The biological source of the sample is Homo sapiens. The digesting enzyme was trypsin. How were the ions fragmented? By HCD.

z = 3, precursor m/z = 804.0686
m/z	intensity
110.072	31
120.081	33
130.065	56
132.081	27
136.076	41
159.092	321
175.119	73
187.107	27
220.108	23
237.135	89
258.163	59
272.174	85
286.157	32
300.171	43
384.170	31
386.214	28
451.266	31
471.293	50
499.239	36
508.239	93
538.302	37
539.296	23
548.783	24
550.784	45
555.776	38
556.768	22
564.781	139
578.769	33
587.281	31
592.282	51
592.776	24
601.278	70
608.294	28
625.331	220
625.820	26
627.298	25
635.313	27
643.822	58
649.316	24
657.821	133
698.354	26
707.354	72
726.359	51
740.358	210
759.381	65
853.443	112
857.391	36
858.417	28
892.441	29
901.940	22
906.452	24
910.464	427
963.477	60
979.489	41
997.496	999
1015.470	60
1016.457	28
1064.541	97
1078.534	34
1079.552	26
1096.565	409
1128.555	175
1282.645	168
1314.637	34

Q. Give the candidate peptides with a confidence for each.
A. VHM[Oxidation]KDVMSALWVSGLDSSYLR
Match probability: 0.99

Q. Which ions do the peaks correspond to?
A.
175.119  y1
451.266  y3
538.302  y4
625.331  y5
740.358  y6
853.443  y7
910.464  y8
997.496  y9
1096.565  y10
548.783  y10^2+
1282.645  y11
237.135  b2
384.170  b3
627.298  b5
726.359  b6
1015.470  b9
508.239  b9^2+
1128.555  b10
564.781  b10^2+
1314.637  b11
657.821  b11^2+
707.354  b12^2+
979.489  y9-18
555.776  b10-18^2+
187.107  internal VS
258.163  internal WV-28
272.174  internal LW-28
286.157  internal WV
300.171  internal LW
110.072  H immonium
136.076  Y immonium
159.092  W immonium

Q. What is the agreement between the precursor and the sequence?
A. Since the calculated m/z is 804.0680, the error works out to +0.8 ppm.

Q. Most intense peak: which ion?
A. The peak at m/z 997.496 is the ion y9, which here means the last 9 residues (SGLDSSYLR), charge 1+.